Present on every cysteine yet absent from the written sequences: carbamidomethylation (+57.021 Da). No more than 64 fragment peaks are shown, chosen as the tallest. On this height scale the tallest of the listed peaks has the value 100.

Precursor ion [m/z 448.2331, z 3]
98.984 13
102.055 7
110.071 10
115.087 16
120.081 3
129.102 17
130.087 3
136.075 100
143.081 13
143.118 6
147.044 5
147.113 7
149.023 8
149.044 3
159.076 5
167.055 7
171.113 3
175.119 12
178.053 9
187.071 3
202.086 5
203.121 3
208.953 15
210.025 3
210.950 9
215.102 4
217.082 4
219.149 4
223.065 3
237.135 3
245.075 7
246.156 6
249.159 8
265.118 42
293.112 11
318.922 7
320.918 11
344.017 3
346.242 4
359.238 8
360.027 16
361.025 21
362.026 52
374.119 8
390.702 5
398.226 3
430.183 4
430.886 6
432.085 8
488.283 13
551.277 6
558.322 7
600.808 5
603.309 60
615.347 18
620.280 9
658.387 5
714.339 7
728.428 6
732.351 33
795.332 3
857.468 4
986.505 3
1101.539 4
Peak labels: 147.113 -> y1 +K | 346.242 -> y3 +AK | 558.322 -> y5 +PD | 615.347 -> y6 +G | 728.428 -> y7 +L | 857.468 -> y8 +E | 986.505 -> y9 +E | 1101.539 -> y10 +D | 551.277 -> y10^2 | 600.808 -> y11^2 +V | 143.081 -> b2 +AA | 129.102 -> y1-H2O | 130.087 -> y1-NH3 | 115.087 -> a2 | 102.055 -> imm(E)
Putative peptide: AAVDEELGPDAKK [probable]
PTMs: none; Formula: C57H95N15O22; Calculated monoisotopic mass: 1341.6776 Da; Mass error: -0.1 ppm; Share of listed intensity explained: 17%; Backbone bonds with an ion: 9 of 12; Precursor neutral mass: 1341.677 Da; Residues the ladder does not order: P9-D10, A11-K12

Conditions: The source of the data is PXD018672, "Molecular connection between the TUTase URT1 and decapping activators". Sample from Arabidopsis thaliana. Anti-myc or anti-GFP magnetic bead IP from flower extracts, formaldehyde crosslinking in some; trypsin digestion; nanoLC-MS/MS on Q Exactive+ or TripleTOF 5600; spectral count quantification. Digestion: trypsin.